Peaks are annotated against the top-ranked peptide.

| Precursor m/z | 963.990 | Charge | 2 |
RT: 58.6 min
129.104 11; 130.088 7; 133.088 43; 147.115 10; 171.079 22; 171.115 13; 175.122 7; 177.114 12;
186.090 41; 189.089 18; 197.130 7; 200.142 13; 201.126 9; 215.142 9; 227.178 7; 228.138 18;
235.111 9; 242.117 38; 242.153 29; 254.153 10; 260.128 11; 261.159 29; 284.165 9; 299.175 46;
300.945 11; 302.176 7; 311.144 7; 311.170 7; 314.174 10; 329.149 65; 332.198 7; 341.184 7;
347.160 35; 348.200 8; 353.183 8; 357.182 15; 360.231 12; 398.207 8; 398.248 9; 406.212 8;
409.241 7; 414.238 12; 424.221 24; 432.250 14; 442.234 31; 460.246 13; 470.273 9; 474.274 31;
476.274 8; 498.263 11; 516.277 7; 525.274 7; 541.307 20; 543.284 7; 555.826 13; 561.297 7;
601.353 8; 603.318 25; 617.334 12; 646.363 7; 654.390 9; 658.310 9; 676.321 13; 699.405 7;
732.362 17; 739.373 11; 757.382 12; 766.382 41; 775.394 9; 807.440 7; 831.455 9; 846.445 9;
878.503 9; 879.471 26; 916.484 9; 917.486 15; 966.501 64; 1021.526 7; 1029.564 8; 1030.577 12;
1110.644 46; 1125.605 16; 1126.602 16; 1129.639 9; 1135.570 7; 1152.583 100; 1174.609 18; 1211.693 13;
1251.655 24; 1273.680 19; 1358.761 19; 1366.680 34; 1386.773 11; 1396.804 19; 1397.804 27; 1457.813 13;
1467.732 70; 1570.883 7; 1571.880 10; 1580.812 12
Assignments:
y1-H2O: 129.104
y1-NH3: 130.088
y1: 147.115
b2-H2O: 171.079
b2: 189.089
IT-H2O internal: 197.130
SI internal: 201.126
IT internal: 215.142
b3-H2O: 242.117
b3: 260.128
y2: 261.159
SIT-H2O internal: 284.165
SIT internal: 302.176
b4-H2O: 329.149
b4: 347.160
y3: 360.231
a5: 432.250
b5-H2O: 442.234
b5: 460.246
y4: 474.274
b6-H2O: 543.284
b6: 561.297
y5: 603.318
b7-H2O: 658.310
b7: 676.321
b8-H2O: 757.382
y6: 766.382
b8: 775.394
y7: 879.471
y8: 966.501
y9: 1152.583
y10: 1251.655
y11: 1366.680
y12: 1467.732
y13: 1580.812
Possible sequences:
* TSASITDVWSLYENVNK	99%
Share of listed intensity explained: 49% | Bond coverage: 15 of 16 | Protein match: Polyketide cyclase (C122C_0636, A0A9Q3SZL0) | Location: 9-25 | Taxon: Leuconostoc gasicomitatum | Neutral mass: 1925.965 Da

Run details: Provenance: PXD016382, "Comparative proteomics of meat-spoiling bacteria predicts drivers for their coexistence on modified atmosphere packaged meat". Conditions of this sample: material: bacterial cells; medium: meat simulation medium; time: exponential growth phase. Enzyme used for proteolysis: trypsin. Spectra were acquired by HCD fragmentation; the instrument was Q Exactive HF-X.